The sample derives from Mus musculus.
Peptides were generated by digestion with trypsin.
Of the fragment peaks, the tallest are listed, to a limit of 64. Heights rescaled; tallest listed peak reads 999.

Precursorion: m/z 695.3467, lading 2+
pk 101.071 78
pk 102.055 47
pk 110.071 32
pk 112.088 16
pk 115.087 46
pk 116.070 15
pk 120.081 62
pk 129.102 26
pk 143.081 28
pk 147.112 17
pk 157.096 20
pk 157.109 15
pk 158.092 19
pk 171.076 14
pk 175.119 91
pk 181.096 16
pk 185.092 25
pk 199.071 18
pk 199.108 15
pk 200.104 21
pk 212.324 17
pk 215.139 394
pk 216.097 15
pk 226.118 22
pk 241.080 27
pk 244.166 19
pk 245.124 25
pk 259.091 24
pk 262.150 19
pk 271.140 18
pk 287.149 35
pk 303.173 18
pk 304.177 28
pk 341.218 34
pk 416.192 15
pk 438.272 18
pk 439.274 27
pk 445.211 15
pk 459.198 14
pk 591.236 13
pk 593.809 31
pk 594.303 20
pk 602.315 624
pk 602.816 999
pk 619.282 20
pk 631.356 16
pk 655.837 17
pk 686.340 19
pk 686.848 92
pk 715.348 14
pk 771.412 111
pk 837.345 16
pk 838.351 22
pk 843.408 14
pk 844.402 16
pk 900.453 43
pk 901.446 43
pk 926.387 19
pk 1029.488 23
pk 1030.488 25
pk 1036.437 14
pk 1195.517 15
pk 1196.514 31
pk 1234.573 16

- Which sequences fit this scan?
  ADFREPNAQVSR
Est. probability: 99%

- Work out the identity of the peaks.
  - Q immonium, 101.071
- E immonium, 102.055
- R-NH3 immonium, 112.088
- F immonium, 120.081
- y1-H2O, 157.109
- y1-NH3, 158.092
- y1, 175.119
- y2-NH3, 245.124
- y2, 262.150
- y10^2, 602.315
- b5, 619.282
- parent-H2O^2, 686.340
- y7, 771.412
- y8, 900.453

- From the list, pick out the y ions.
  y1, y2, y7, y8 and y10.

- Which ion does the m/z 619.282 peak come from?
  For m/z 619.282, the assignment is b5: the first 5 residues (ADFRE), charge 1+.

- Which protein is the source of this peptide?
  OCIA domain-containing protein 1 (Ociad1, Q9CRD0), residues 5 to 16.